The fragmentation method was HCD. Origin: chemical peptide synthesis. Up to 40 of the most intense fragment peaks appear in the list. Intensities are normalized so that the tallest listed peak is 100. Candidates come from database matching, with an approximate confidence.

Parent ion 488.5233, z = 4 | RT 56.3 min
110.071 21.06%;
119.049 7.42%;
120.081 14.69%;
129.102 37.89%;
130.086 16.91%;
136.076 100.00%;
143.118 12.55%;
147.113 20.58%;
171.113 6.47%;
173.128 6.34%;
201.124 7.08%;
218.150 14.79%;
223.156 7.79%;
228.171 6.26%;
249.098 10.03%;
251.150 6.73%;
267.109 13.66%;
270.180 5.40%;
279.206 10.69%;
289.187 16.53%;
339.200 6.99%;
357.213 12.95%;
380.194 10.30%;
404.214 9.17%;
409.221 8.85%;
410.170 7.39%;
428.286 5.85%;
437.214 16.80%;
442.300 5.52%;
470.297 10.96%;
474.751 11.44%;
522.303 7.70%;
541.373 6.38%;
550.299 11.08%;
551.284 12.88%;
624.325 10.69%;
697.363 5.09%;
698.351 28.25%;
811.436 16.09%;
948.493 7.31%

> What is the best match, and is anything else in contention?
VKISLYGLEHIFFDAAK, probability 99%

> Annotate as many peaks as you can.
147.113 = y1 | 218.150 = y2 | 289.187 = y3 | 404.214 = y4 | 551.284 = y5 | 698.351 = y6 | 811.436 = y7 | 948.493 = y8 | 474.751 = y8++ | 624.325 = y11++ | 228.171 = b2 | 428.286 = b4 | 541.373 = b5 | 129.102 = y1-H2O | 130.086 = y1-NH3 | 201.124 = y2-NH3 | 143.118 = GL-CO internal | 171.113 = GL internal | 223.156 = HI-CO internal | 249.098 = EH-H2O internal | 251.150 = HI internal | 267.109 = EH internal | 380.194 = LEH internal | 410.170 = FFD internal | 437.214 = GLEH internal | 442.300 = KISL internal | 110.071 = imm. H | 120.081 = imm. F | 136.076 = imm. Y

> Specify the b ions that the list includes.
b2, b4 and b5.

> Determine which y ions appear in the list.
y1, y2, y3, y4, y5, y6, y7, y8 and y11.